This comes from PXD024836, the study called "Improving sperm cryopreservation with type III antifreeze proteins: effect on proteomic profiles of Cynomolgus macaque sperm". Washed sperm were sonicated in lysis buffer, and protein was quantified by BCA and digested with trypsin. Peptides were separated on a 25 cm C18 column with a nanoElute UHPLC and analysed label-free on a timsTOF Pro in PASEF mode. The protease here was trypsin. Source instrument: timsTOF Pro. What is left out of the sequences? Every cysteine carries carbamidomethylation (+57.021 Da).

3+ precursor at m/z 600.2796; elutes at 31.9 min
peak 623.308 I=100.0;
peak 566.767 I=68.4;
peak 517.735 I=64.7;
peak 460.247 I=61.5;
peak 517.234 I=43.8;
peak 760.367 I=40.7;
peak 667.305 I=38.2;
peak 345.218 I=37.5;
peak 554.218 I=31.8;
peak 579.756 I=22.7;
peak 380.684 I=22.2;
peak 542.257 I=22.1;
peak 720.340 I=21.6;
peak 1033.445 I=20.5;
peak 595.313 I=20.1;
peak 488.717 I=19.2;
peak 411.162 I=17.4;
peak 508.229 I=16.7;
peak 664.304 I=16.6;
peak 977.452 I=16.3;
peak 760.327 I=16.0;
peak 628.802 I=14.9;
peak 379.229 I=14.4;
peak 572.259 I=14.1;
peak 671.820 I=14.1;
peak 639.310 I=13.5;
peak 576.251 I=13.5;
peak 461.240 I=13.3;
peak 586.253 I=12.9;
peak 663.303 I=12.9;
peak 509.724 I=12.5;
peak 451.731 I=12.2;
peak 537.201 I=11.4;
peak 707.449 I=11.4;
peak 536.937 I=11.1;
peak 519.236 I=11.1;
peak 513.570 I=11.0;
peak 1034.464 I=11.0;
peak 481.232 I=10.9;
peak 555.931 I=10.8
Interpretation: IMDPN(-17.03)IVGSEHYDVAR
Assignment confidence: 75%
Ions assigned: y3 at 345.218 | y4 at 460.247 | y5 at 623.308 | y6 at 760.367 | y6 2+ at 380.684 | y8 2+ at 488.717 | y9 at 1033.445 | y9 2+ at 517.234 | y10 2+ at 566.767 | y12 2+ at 671.820 | y13 2+ at 720.340 | b5 at 554.218 | b6 at 667.305 | y9-H2O 2+ at 508.229 | y12-NH3 2+ at 663.303 | b5-NH3 at 537.201 | b11-H2O 2+ at 579.756 | a6 at 639.310